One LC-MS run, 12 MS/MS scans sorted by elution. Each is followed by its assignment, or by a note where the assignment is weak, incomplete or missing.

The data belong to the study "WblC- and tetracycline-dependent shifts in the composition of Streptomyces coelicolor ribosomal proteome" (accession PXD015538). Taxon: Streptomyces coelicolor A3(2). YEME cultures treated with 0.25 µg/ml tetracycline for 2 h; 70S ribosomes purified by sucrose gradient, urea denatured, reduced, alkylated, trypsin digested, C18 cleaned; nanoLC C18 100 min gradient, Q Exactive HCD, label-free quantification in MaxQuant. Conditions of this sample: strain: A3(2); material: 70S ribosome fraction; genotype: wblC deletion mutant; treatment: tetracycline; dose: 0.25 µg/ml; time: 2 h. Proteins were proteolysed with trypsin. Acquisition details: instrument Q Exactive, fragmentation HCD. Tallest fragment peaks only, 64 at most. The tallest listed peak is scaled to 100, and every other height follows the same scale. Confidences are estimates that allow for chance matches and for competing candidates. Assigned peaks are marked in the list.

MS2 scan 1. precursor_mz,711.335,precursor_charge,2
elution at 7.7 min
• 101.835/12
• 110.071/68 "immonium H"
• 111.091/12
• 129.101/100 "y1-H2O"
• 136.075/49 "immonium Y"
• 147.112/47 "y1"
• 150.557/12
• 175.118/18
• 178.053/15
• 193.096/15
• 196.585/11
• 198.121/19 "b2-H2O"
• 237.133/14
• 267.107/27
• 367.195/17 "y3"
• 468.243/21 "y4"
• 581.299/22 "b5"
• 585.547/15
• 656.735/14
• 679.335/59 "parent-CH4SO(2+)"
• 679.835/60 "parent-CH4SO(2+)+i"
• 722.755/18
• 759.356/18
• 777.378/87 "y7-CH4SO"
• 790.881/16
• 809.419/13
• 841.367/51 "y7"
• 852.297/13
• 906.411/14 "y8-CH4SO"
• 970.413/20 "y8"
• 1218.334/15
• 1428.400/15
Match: KSVHEPM[+15.9949]ETGYK
Probability correct: 90%

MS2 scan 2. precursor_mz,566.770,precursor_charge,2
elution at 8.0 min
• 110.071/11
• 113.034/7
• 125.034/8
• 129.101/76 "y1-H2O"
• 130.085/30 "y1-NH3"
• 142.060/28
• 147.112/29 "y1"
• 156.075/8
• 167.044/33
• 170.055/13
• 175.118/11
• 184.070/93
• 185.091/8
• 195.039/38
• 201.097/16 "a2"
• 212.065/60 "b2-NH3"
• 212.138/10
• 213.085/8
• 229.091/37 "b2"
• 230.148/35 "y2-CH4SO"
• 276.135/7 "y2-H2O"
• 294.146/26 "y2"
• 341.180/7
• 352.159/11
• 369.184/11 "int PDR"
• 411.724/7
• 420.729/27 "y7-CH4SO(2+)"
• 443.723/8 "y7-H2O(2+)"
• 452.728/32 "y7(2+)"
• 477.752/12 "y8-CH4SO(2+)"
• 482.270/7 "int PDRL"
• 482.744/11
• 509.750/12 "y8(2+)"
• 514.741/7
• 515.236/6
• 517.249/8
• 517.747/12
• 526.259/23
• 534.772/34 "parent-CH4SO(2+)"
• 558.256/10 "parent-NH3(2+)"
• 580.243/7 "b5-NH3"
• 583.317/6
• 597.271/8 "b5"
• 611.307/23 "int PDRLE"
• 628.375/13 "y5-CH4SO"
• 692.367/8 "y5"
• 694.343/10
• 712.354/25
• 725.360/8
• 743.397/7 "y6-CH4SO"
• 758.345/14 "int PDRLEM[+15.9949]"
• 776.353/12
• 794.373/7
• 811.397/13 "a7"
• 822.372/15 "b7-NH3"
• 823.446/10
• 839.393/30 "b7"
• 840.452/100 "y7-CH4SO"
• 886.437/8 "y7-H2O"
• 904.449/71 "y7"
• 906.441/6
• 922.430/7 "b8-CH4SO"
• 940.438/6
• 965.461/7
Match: NNPDRLEM[+15.9949]K
Probability correct: 99%

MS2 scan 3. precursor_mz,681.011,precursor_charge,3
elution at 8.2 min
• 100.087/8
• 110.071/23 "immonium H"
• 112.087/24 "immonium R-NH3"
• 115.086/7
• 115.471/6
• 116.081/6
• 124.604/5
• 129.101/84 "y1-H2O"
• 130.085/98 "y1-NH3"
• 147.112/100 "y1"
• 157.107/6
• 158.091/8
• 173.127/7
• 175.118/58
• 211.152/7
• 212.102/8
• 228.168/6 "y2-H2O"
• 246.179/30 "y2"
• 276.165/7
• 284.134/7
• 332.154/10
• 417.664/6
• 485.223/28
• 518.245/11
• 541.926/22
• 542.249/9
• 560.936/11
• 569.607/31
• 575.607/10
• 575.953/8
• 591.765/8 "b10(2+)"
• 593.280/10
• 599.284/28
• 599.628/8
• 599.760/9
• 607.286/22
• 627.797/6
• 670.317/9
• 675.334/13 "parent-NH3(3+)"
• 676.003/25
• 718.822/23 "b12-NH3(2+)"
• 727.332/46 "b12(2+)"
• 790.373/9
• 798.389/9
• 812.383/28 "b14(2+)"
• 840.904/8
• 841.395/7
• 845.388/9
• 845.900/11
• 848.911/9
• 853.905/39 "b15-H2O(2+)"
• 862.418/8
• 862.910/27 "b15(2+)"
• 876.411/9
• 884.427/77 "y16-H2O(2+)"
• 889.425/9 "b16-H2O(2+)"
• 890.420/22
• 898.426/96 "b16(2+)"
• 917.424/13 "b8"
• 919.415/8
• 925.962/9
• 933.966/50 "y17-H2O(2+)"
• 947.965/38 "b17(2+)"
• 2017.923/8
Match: RVTGNC[+57.0215]TQHQRDVATAVK
Probability correct: 90%

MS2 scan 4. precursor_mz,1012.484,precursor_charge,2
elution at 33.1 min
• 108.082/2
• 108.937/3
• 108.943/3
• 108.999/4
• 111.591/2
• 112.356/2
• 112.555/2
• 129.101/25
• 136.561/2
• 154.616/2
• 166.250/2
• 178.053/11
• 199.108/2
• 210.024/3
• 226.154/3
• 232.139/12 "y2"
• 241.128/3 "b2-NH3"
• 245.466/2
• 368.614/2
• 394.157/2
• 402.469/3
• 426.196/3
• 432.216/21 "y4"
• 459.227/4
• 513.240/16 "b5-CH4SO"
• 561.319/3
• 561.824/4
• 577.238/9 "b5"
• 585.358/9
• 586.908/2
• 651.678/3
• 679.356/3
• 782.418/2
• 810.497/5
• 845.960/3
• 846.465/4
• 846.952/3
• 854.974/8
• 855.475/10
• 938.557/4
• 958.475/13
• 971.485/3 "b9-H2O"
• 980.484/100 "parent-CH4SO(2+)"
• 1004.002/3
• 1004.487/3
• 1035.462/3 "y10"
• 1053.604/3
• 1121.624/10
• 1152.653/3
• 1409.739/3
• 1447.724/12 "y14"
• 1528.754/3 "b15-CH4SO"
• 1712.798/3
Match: TRGM[+15.9949]DITVVTTATNDAEGR
Probability correct: 60%
Close rivals: anything else (prob. 40%)

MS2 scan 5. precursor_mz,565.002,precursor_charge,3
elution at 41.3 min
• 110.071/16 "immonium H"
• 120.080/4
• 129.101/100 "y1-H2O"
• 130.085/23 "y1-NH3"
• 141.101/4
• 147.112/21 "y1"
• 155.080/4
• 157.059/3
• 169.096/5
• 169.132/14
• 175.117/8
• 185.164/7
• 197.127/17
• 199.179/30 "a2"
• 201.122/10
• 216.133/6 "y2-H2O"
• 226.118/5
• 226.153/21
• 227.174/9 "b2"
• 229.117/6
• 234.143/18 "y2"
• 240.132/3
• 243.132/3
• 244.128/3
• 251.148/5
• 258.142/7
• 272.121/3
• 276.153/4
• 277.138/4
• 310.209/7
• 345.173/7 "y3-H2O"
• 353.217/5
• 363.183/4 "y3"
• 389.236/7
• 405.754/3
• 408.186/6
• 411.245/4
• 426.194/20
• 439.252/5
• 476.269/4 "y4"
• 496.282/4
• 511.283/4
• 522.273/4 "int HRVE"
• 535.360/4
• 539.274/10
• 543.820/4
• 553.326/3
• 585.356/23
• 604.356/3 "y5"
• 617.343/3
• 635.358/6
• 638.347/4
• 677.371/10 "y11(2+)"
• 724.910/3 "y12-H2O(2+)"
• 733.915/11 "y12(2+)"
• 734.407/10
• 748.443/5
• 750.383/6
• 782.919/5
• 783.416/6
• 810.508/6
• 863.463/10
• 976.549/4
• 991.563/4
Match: LLLHRVEIDKLESK
Probability correct: 98%

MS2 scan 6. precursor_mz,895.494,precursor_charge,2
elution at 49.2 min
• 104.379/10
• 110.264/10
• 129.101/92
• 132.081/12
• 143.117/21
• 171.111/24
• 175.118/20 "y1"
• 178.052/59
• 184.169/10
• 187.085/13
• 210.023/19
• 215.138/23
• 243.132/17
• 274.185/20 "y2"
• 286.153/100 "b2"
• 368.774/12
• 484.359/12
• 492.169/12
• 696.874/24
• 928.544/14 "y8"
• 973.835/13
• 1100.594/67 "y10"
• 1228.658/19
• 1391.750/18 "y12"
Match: VWIYKGDVKNIAEVR
Probability correct: 90%

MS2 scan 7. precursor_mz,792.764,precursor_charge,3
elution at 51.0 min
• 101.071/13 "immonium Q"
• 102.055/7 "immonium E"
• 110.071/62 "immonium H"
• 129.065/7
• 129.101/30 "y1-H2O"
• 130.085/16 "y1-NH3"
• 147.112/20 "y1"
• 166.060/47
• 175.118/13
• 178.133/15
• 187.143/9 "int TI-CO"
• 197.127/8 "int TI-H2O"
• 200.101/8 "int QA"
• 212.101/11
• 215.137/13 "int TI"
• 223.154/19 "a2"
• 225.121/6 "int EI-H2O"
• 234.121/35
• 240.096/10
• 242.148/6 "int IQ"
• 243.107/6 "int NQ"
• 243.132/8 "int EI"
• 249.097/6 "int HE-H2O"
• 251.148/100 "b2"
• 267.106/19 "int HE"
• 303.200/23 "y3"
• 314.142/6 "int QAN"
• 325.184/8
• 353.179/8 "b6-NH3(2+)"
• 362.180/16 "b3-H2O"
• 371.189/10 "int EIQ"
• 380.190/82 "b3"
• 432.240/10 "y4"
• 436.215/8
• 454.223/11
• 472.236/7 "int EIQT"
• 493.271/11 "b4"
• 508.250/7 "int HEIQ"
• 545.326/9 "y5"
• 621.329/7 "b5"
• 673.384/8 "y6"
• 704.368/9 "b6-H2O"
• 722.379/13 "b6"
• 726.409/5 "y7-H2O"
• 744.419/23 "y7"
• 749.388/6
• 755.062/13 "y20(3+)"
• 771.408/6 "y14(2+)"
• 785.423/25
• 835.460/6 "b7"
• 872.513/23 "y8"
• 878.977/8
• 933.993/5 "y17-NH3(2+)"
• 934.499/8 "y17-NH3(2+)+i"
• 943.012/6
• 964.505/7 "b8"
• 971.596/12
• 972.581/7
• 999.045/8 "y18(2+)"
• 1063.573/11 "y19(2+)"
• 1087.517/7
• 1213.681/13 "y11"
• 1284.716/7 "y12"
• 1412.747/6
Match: IHEIQTIEQANQVKAQLEGVK
Probability correct: 99%

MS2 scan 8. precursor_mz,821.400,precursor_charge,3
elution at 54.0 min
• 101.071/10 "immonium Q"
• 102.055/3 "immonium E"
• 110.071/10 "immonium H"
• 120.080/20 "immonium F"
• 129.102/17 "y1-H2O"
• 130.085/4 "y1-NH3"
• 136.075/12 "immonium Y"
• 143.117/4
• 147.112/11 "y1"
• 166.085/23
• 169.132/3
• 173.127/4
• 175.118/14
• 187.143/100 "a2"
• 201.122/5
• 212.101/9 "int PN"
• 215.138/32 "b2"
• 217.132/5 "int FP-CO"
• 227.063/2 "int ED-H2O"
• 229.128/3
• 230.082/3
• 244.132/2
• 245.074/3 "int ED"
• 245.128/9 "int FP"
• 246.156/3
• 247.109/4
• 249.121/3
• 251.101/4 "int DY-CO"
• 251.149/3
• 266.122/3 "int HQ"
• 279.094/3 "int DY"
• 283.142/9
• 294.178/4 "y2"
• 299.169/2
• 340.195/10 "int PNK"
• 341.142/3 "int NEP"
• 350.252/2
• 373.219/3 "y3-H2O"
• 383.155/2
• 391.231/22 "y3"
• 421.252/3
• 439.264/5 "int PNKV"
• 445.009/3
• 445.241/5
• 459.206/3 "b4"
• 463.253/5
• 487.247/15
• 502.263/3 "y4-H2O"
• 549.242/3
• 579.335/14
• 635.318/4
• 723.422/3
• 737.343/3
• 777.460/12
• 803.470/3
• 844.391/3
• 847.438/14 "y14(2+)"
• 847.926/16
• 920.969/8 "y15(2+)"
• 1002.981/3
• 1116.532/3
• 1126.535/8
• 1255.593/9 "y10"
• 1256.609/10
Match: TLEDYFPNKVHQQEVNEPFK
Probability correct: 90%

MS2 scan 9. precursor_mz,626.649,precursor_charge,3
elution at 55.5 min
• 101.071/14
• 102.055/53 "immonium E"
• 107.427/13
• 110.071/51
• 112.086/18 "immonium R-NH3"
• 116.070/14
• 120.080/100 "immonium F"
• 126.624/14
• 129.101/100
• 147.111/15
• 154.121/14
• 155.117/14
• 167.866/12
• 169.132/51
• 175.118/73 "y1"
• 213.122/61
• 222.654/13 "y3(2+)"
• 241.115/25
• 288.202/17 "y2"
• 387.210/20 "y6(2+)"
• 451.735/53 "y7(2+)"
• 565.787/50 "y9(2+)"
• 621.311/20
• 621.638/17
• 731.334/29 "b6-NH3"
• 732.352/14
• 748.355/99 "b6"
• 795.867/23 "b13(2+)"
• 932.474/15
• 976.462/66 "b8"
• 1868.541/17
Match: RLESFDLDEEAERLR
Probability correct: 90%

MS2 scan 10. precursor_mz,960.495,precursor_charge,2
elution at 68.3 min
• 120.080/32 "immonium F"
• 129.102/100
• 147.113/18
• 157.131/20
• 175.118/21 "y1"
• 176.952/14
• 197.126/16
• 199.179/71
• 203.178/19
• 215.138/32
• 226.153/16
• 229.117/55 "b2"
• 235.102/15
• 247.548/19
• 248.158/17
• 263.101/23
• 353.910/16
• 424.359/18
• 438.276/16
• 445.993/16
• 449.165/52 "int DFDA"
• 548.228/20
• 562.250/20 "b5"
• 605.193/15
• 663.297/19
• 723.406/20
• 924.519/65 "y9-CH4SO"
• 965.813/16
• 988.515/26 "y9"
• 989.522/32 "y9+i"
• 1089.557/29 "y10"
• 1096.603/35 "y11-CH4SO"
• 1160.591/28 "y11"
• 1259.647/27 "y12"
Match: LDFDAVVATPDLM[+15.9949]GKVGR
Probability correct: 90%

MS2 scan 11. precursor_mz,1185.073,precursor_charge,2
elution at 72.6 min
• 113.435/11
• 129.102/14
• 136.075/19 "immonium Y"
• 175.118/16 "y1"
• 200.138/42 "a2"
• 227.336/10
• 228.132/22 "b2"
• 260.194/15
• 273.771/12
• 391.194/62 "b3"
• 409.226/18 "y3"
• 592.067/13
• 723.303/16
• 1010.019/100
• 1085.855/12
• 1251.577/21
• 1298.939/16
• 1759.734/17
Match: NIYLVTADQTPDWLNTDHPR
Probability correct: 60%
Close rivals: anything else (prob. 40%)

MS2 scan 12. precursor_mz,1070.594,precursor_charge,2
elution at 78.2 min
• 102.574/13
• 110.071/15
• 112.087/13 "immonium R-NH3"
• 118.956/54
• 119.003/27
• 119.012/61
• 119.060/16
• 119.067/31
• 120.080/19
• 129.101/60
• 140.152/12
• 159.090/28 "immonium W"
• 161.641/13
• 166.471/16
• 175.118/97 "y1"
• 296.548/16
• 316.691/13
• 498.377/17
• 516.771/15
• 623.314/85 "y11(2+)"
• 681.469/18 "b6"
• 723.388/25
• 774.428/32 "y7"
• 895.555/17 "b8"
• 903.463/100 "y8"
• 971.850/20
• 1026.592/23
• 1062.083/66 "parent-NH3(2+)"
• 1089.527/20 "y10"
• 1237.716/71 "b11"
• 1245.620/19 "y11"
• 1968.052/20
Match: KNLLLVVDRADEAAWLSAR
Probability correct: 90%